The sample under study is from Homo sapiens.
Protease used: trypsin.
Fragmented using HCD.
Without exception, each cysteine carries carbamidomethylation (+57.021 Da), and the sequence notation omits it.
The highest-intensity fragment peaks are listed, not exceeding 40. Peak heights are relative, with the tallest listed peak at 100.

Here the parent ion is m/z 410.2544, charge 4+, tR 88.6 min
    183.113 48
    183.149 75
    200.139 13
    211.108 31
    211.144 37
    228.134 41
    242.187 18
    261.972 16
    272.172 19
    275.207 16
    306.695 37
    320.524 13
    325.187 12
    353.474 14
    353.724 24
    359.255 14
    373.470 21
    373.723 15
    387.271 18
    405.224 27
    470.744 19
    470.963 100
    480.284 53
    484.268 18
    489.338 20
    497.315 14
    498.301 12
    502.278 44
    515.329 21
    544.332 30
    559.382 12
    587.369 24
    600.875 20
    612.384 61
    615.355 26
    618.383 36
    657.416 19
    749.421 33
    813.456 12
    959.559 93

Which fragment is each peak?
275.207 y2 +KK; 489.338 y4 +TI; 618.383 y5 +E; 749.421 y6 +M; 959.559 y8 +PL; 480.284 y8²⁺; 320.524 y8³⁺; 544.332 y9²⁺ +K; 600.875 y10²⁺ +I; 657.416 y11²⁺ +I; 470.963 y12³⁺ +P; 353.474 y12⁴⁺; 228.134 b2 +LN; 325.187 b3 +P; 211.108 b2-NH3; 200.139 a2; 183.149 internal PI-CO; 211.144 internal PI; 242.187 internal IK; 353.724 y12⁴⁺ iso1

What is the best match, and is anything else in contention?
LNPIIKPLMETIKK (strong, 90%)